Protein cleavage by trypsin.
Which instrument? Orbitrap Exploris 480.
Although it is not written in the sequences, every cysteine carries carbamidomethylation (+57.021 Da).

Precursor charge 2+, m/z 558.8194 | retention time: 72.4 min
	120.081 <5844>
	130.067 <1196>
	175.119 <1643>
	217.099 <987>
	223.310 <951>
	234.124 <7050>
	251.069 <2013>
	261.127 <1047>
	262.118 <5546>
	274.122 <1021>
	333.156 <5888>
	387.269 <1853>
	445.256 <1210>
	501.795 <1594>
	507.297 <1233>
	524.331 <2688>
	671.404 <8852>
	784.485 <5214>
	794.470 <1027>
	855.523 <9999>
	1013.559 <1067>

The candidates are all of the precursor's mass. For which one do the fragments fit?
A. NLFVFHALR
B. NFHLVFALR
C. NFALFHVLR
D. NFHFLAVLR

Chosen: C (NFALFHVLR). b and y ions with a match: 3 for A, 4 for B, 9 for C and 5 for D.

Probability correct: 99%
Peak identities:
m/z 120.081: immonium F
m/z 175.119: y1
m/z 234.124: a2
m/z 262.118: b2
m/z 333.156: b3
m/z 387.269: y3
m/z 501.795: y8++
m/z 507.297: y4-NH3
m/z 524.331: y4
m/z 671.404: y5
m/z 784.485: y6
m/z 855.523: y7